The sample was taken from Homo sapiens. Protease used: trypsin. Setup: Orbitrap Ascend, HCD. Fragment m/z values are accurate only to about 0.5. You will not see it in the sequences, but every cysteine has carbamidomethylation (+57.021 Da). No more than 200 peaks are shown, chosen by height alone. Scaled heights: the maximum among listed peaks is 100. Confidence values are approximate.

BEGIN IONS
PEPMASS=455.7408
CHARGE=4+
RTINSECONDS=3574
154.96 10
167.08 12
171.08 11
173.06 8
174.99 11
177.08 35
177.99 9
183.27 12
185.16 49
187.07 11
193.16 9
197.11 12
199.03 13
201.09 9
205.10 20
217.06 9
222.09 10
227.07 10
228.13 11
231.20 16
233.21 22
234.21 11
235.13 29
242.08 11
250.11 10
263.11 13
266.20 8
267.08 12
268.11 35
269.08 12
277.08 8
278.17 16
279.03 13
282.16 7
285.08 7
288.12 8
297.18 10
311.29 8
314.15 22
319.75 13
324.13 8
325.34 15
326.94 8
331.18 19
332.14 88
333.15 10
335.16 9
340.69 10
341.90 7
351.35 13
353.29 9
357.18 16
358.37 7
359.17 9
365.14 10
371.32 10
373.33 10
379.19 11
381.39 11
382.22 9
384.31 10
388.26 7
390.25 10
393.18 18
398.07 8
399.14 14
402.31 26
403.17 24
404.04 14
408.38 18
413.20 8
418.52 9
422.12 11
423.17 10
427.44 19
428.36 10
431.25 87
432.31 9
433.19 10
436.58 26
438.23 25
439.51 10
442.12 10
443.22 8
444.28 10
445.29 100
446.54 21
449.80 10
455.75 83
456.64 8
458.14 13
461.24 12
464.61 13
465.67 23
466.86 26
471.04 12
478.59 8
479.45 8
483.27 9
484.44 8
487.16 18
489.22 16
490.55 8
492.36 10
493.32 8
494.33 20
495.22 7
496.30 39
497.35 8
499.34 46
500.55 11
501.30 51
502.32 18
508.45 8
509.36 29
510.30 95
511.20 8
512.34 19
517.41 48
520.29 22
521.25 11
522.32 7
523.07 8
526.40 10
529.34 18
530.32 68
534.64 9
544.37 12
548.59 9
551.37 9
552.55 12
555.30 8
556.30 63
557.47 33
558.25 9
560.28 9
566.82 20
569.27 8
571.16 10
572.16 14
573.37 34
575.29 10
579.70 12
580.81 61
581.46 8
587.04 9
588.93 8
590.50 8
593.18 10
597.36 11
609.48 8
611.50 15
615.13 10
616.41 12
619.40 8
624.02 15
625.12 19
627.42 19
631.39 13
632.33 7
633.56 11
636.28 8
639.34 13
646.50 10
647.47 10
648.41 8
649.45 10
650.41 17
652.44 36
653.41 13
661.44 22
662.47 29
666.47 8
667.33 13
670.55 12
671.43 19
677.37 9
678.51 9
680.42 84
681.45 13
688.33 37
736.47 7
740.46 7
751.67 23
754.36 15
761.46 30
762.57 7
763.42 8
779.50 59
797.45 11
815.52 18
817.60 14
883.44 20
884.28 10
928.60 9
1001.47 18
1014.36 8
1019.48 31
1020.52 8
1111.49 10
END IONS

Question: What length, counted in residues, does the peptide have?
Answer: 15 amino acid residues.

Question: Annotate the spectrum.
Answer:
y1 +R(+10) 185.16
y2 +F 332.14
y3 +L 445.29
y4 +Q 573.37
y8++ 509.36
b4 494.33
b5 +H 631.39
b7++ +GD 402.31
b9 +SE 1019.48
b9++ 510.30
y4-H2O 555.30
b10++ or y9++ 566.82
y5 or b6 688.33
b4 M+1 495.22
b9 M+1 1020.52

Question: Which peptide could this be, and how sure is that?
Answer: K(+8)PLFHGDSEIDQLFR(+10) (very high)

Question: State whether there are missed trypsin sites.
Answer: Zero missed sites.

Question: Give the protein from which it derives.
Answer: Cyclin-dependent kinase 1 (CDK1, P06493), residues 201 to 215.